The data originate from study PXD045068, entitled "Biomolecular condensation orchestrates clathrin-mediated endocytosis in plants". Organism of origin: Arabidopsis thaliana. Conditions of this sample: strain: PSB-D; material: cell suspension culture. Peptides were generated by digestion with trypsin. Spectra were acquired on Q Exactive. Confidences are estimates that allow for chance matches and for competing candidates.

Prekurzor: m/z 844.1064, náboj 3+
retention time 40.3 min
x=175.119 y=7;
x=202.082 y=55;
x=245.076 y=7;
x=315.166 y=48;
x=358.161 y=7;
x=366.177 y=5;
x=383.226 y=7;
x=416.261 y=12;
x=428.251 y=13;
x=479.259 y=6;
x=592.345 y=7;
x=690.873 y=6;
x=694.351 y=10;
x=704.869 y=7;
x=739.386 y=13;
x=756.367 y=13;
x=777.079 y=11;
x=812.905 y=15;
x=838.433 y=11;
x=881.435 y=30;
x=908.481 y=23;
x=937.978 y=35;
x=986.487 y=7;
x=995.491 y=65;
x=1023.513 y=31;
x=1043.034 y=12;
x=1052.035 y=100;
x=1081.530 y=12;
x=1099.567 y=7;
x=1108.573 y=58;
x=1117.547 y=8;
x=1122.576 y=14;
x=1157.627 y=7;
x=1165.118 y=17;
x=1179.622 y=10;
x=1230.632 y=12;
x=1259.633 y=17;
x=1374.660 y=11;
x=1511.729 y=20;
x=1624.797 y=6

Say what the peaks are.
1052.035 is y17 2+, 995.491 is y16 2+, 1108.573 is y18 2+, 202.082 is b2, 315.166 is b3, 937.978 is y15 2+, 1023.513 is y8, 881.435 is y14 2+, 908.481 is y7, 1511.729 is y12, 1165.118 is y19 2+, 1259.633 is y10, 812.905 is y13 2+, 1122.576 is y9, 739.386 is y18 3+, 756.367 is y12 2+, 428.251 is b4, 416.261 is y3, 1043.034 is y17-H2O 2+, 777.079 is y19 3+, 838.433 is p-NH3 3+, 1374.660 is y11, 694.351 is y5, 175.119 is y1, 986.487 is y16-H2O 2+, 704.869 is b12 2+, 1099.567 is y18-H2O 2+, 1624.797 is y13, 479.259 is int(LDIH), 366.177 is int(DIH)

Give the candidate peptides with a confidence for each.
SNLLLDIHLHDHVDTLYDQIR - firm